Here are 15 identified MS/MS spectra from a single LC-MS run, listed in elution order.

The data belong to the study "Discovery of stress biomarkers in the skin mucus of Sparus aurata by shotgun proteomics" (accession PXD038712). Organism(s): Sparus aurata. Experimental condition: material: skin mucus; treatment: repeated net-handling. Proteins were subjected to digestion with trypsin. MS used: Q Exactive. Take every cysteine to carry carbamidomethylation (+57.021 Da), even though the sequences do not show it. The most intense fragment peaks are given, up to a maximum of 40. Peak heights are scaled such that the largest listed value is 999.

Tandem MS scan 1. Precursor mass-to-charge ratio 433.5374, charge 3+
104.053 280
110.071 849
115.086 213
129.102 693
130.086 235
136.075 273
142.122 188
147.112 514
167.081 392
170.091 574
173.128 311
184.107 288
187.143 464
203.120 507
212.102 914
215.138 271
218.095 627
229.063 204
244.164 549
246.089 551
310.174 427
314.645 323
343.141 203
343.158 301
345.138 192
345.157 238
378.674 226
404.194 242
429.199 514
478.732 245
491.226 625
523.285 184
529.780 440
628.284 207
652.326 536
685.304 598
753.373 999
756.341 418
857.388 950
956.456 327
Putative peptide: PNMVTAGHSCPK
P(correct): 90%
Alternatives: none found
Identified fragments: 147.11 -> y(1) +K, 244.16 -> y(2) +P, 404.19 -> y(3) +C, 491.23 -> y(4) +S, 628.28 -> y(5) +H, 314.65 -> y(5) 2+, 685.30 -> y(6) +G, 343.16 -> y(6) 2+, 756.34 -> y(7) +A, 378.67 -> y(7) 2+, 857.39 -> y(8) +T, 429.20 -> y(8) 2+, 956.46 -> y(9) +V, 478.73 -> y(9) 2+, 212.10 -> b(2) +PN, 343.14 -> b(3) +M, 129.10 -> y(1)-H2O, 130.09 -> y(1)-NH3, 184.11 -> a(2), 218.10 -> internal-NM-CO, 246.09 -> internal-NM, 345.16 -> internal-NMV, 104.05 -> M immonium, 110.07 -> H immonium

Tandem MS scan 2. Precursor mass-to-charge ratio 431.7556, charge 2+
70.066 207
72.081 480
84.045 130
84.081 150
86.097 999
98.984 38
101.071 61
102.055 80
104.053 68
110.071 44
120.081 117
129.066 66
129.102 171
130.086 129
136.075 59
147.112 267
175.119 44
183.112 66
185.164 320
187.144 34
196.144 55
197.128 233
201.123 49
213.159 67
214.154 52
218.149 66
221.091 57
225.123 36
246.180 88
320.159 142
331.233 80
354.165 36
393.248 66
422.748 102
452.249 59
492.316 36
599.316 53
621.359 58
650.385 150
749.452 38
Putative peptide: QIEVFVK
P(correct): 99%
Alternatives: none found
Identified fragments: 147.11 -> y(1) +K, 246.18 -> y(2) +V, 393.25 -> y(3) +F, 492.32 -> y(4) +V, 621.36 -> y(5) +E, 129.10 -> y(1)-H2O, 130.09 -> y(1)-NH3, 225.12 -> b(2)-NH3, 354.17 -> b(3)-NH3, 452.25 -> b(4)-H2O, 599.32 -> b(5)-H2O, 101.07 -> a(1), 214.15 -> a(2), 422.75 -> parent-H2O 2+, 72.08 -> V immonium, 84.05 -> E-H2O immonium, 84.08 -> K-NH3 immonium, 86.10 -> L/I immonium, 102.06 -> E immonium, 120.08 -> F immonium

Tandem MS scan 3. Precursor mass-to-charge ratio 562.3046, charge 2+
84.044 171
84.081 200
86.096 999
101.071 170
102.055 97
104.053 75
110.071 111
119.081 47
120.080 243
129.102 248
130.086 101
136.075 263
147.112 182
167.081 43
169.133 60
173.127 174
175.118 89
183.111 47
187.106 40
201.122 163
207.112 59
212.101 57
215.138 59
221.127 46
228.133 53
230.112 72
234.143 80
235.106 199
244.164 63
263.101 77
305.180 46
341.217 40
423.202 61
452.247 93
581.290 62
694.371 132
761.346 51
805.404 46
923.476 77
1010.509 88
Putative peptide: ISTQLEFASK
P(correct): 99%
Alternatives: none found
Identified fragments: 147.11 -> y(1) +K, 234.14 -> y(2) +S, 305.18 -> y(3) +A, 452.25 -> y(4) +F, 581.29 -> y(5) +E, 694.37 -> y(6) +L, 923.48 -> y(8) +TQ, 1010.51 -> y(9) +S, 201.12 -> b(2) +IS, 129.10 -> y(1)-H2O, 130.09 -> y(1)-NH3, 805.40 -> y(7)-NH3, 183.11 -> b(2)-H2O, 173.13 -> a(2), 212.10 -> internal-TQ-H2O, 230.11 -> internal-TQ, 84.04 -> E-H2O immonium, 84.08 -> K-NH3 immonium, 86.10 -> L/I immonium, 101.07 -> Q immonium, 102.06 -> E immonium, 120.08 -> F immonium

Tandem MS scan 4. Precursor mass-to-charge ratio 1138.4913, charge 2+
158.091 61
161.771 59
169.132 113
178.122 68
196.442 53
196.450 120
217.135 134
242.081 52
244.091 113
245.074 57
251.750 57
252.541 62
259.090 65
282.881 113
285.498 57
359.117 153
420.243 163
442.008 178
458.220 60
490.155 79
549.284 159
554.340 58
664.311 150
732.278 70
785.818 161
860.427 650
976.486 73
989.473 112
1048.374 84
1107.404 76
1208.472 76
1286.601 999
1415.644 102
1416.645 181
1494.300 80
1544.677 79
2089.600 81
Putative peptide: LMDQDEEEPEAEPVDESSVK
P(correct): 90%
Alternatives: none found
Identified fragments: 420.24 -> y(4), 549.28 -> y(5) +E, 664.31 -> y(6) +D, 860.43 -> y(8) +PV, 989.47 -> y(9) +E, 1286.60 -> y(12) +PEA, 1415.64 -> y(13) +E, 1544.68 -> y(14) +E, 732.28 -> b(6), 217.14 -> a(2), 244.09 -> internal-DQ, 245.07 -> internal-DE, 259.09 -> internal-EE, 359.12 -> internal-DQD, 490.16 -> internal-MDQD

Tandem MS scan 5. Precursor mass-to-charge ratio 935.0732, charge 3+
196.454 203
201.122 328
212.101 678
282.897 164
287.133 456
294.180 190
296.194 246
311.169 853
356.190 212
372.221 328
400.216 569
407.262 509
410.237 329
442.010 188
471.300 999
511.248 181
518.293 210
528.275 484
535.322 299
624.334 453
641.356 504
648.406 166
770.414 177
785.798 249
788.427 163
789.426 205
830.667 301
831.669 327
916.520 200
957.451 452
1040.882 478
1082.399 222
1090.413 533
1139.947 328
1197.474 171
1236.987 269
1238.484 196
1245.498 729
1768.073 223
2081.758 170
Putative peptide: VTIPNVVCGDGCEGNNCPNCDPARK
P(correct): 90%
Alternatives: none found
Identified fragments: 471.30 -> y(4), 957.45 -> y(8), 1040.88 -> y(18) 2+, 1090.41 -> y(19) 2+ +V, 1139.95 -> y(20) 2+ +V, 1245.50 -> y(22) 2+ +PN, 830.67 -> y(22) 3+, 201.12 -> b(2) +VT, 1236.99 -> y(22)-NH3 2+, 296.19 -> b(3)-H2O, 311.17 -> internal-PNV, 410.24 -> internal-PNVV

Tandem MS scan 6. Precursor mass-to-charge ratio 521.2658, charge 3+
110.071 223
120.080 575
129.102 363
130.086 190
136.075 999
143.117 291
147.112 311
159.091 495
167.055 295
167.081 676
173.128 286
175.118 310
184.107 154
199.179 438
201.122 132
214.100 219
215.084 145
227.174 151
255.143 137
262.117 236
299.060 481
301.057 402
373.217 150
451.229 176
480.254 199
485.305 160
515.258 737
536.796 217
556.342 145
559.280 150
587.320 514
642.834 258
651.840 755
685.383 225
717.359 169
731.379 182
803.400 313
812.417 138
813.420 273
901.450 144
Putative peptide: QMETLRPFGETPR
P(correct): 99%
Alternatives: none found
Identified fragments: 175.12 -> y(1) +R, 373.22 -> y(3) +TP, 559.28 -> y(5) +GE, 803.40 -> y(7) +PF, 480.25 -> y(8) 2+ +R, 536.80 -> y(9) 2+ +L, 587.32 -> y(10) 2+ +T, 651.84 -> y(11) 2+ +E, 717.36 -> y(12) 2+ +M, 255.14 -> y(2)-NH3, 642.83 -> y(11)-H2O 2+, 515.26 -> parent-H2O 3+, 120.08 -> F immonium

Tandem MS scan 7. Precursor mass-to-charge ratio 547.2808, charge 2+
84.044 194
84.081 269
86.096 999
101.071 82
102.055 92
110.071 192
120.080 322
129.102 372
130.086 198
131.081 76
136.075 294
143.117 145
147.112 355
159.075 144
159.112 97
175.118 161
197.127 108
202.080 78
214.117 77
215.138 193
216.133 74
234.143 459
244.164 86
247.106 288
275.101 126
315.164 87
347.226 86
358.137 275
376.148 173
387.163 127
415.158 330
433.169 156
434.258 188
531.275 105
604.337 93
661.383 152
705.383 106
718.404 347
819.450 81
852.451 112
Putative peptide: (pyro)-QYTGINSISK
P(correct): 99%
Alternatives: none found
Identified fragments: 147.11 -> y(1) +K, 234.14 -> y(2) +S, 347.23 -> y(3) +I, 434.26 -> y(4) +S, 661.38 -> y(6) +IN, 718.40 -> y(7) +G, 819.45 -> y(8) +T, 275.10 -> b(2) +(pyro)-QY, 376.15 -> b(3) +T, 433.17 -> b(4) +G, 129.10 -> y(1)-H2O, 130.09 -> y(1)-NH3, 216.13 -> y(2)-H2O, 531.28 -> y(5)-NH3, 358.14 -> b(3)-H2O, 415.16 -> b(4)-H2O, 84.04 -> a(1), 247.11 -> a(2), 131.08 -> internal-TG-CO, 159.08 -> internal-TG, 202.08 -> internal-NS, 315.16 -> internal-INS, 84.08 -> K-NH3 immonium, 86.10 -> L/I immonium, 101.07 -> Q immonium, 136.08 -> Y immonium

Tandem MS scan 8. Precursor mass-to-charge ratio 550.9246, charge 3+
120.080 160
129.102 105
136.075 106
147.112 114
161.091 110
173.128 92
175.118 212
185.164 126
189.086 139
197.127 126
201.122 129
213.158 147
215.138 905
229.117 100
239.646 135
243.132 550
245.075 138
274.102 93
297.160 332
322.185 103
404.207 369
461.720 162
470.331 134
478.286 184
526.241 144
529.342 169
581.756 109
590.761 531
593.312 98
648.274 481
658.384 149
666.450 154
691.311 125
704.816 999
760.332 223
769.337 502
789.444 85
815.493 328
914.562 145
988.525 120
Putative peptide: IEIDEEDVDDRFR
P(correct): 99%
Alternatives: none found
Identified fragments: 175.12 -> y(1) +R, 322.19 -> y(2) +F, 478.29 -> y(3) +R, 239.65 -> y(3) 2+, 593.31 -> y(4) +D, 297.16 -> y(4) 2+, 404.21 -> y(6) 2+ +VD, 461.72 -> y(7) 2+ +D, 526.24 -> y(8) 2+ +E, 590.76 -> y(9) 2+ +E, 648.27 -> y(10) 2+ +D, 704.82 -> y(11) 2+ +I, 769.34 -> y(12) 2+ +E, 243.13 -> b(2) +IE, 691.31 -> y(5)-NH3, 581.76 -> y(9)-H2O 2+, 760.33 -> y(12)-H2O 2+, 215.14 -> a(2), 201.12 -> internal-ID-CO, 229.12 -> internal-ID, 245.08 -> internal-DE, 120.08 -> F immonium

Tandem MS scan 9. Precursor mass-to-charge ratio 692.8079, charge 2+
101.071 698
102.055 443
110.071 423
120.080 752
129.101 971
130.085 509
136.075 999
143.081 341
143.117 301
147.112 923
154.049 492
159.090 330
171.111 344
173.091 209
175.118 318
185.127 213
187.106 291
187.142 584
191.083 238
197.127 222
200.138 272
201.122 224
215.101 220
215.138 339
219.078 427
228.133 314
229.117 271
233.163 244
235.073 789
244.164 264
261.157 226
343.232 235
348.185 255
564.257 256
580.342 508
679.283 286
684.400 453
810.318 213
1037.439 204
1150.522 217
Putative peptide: SM(ox)INLMDTDGSGK
P(correct): 99%
Alternatives: none found
Identified fragments: 147.11 -> y(1) +K, 348.19 -> y(4) +GSG, 564.26 -> y(6) +TD, 679.28 -> y(7) +D, 810.32 -> y(8) +M, 1150.52 -> y(11) +INL, 235.07 -> b(2) +SM(ox), 129.10 -> y(1)-H2O, 130.09 -> y(1)-NH3, 187.11 -> y(2)-NH3

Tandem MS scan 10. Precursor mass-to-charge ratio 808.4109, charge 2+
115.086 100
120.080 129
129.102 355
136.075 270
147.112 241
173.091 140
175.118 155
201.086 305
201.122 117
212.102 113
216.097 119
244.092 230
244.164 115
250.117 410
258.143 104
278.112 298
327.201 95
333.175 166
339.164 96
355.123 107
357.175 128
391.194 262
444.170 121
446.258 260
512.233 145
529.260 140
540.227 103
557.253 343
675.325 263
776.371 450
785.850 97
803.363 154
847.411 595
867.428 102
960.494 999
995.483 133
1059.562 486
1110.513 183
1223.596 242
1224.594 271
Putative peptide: AEENLVLATGGDLGEK
P(correct): 99%
Alternatives: none found
Identified fragments: 147.11 -> y(1) +K, 333.18 -> y(3) +GE, 446.26 -> y(4) +L, 675.33 -> y(7) +GGD, 776.37 -> y(8) +T, 847.41 -> y(9) +A, 960.49 -> y(10) +L, 1059.56 -> y(11) +V, 201.09 -> b(2) +AE, 444.17 -> b(4) +EN, 557.25 -> b(5) +L, 129.10 -> y(1)-H2O, 258.14 -> y(2)-H2O, 540.23 -> b(5)-NH3, 173.09 -> a(2), 529.26 -> a(5), 216.10 -> internal-TGG, 244.09 -> internal-EN, 327.20 -> internal-NLV, 339.16 -> internal-ENL-H2O, 357.18 -> internal-ENL

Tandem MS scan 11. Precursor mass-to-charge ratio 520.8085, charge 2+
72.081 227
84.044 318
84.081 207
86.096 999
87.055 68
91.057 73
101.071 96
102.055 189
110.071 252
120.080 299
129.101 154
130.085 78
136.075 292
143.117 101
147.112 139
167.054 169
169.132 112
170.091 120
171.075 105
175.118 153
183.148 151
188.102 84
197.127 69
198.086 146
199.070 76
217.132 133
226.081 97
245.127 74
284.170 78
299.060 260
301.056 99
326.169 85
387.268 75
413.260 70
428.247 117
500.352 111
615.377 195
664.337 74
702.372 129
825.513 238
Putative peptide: QSPIDIIVR
P(correct): 99%
Alternatives: none found
Identified fragments: 175.12 -> y(1) +R, 387.27 -> y(3) +IV, 500.35 -> y(4) +I, 615.38 -> y(5) +D, 825.51 -> y(7) +PI, 413.26 -> y(7) 2+, 198.09 -> b(2)-H2O, 199.07 -> b(2)-NH3, 101.07 -> a(1), 188.10 -> a(2), 326.17 -> internal-PID, 72.08 -> V immonium, 84.04 -> Q-NH3 immonium, 86.10 -> L/I immonium

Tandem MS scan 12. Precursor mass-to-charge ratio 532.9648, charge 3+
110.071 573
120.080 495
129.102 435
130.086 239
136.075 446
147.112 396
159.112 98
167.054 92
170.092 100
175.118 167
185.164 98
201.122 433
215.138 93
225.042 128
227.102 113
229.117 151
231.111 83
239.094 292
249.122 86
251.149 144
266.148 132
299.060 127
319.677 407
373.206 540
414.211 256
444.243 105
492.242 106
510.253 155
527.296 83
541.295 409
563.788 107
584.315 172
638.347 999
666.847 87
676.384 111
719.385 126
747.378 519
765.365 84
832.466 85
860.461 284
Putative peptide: YLHIGYIVPPAPEK
P(correct): 99%
Alternatives: none found
Identified fragments: 147.11 -> y(1) +K, 373.21 -> y(3) +PE, 444.24 -> y(4) +A, 541.30 -> y(5) +P, 638.35 -> y(6) +P, 319.68 -> y(6) 2+, 414.21 -> b(3) +YLH, 527.30 -> b(4) +I, 584.32 -> b(5) +G, 747.38 -> b(6) +Y, 860.46 -> b(7) +I, 129.10 -> y(1)-H2O, 130.09 -> y(1)-NH3, 719.39 -> a(6), 832.47 -> a(7), 227.10 -> internal-PE, 251.15 -> internal-LH, 266.15 -> internal-PPA, 492.24 -> internal-PPAPE, 110.07 -> H immonium, 136.08 -> Y immonium

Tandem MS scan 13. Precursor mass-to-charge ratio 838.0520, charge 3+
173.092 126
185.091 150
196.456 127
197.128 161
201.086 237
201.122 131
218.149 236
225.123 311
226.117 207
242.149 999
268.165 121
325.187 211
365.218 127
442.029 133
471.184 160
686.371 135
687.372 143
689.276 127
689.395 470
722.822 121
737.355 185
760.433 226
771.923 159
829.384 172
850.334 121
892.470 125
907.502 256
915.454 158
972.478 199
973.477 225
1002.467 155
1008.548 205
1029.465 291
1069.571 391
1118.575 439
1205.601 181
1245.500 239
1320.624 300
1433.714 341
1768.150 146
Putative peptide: AEETQSHEGFEMQTFAPQVFAK
P(correct): 90%
Alternatives: none found
Identified fragments: 218.15 -> y(2) +AK, 365.22 -> y(3) +F, 689.40 -> y(6) +PQV, 760.43 -> y(7) +A, 907.50 -> y(8) +F, 1008.55 -> y(9) +T, 201.09 -> b(2) +AE, 1245.50 -> b(11), 201.12 -> y(2)-NH3, 173.09 -> a(2), 325.19 -> internal-PQV

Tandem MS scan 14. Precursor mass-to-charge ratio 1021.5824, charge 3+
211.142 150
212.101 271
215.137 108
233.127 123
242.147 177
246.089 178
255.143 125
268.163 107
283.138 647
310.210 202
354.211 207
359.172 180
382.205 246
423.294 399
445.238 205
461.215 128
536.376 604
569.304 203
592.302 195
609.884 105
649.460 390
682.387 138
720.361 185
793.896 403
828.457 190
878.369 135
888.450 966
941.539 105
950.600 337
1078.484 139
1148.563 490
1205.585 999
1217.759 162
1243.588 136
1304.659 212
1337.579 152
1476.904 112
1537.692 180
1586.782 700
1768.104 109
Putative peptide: LPLVIIPFGLATLQPGGAVGPYPAGAFGGPSK
P(correct): 90%
Alternatives: none found
Identified fragments: 445.24 -> y(5), 592.30 -> y(6) +F, 720.36 -> y(8) +GA, 888.45 -> y(10) +PA, 1148.56 -> y(12) +PY, 1205.59 -> y(13) +G, 1304.66 -> y(14) +V, 1586.78 -> y(18), 793.90 -> y(18) 2+, 211.14 -> b(2) +LP, 423.29 -> b(4) +LV, 536.38 -> b(5) +I, 649.46 -> b(6) +I, 950.60 -> b(9) +PFG, 1476.90 -> b(14), 1217.76 -> b(12)-H2O, 212.10 -> internal-PGG, 215.14 -> internal-TL, 242.15 -> internal-LQ, 283.14 -> internal-QPG, 310.21 -> internal-PLV, 382.21 -> internal-PGGAV

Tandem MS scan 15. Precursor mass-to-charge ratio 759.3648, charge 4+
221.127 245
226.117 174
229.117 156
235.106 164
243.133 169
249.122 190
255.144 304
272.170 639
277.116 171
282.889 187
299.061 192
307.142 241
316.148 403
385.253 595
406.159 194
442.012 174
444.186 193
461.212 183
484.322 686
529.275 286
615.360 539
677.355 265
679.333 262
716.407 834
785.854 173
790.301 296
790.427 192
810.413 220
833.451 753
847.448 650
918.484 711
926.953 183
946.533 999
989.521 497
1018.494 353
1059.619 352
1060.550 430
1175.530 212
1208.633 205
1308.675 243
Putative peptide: SLDMDGNGVVSFEEFVTFAAAMTMVLPR
P(correct): 90%
Alternatives: none found
Identified fragments: 272.17 -> y(2) +PR, 385.25 -> y(3) +L, 484.32 -> y(4) +V, 615.36 -> y(5) +M, 716.41 -> y(6) +T, 847.45 -> y(7) +M, 918.48 -> y(8) +A, 989.52 -> y(9) +A, 1060.55 -> y(10) +A, 1308.68 -> y(12) +TF, 316.15 -> b(3) +SLD, 790.30 -> b(8), 255.14 -> y(2)-NH3, 221.13 -> internal-TF-CO, 229.12 -> internal-LD, 235.11 -> internal-SF, 249.12 -> internal-TF, 277.12 -> internal-FE, 406.16 -> internal-FEE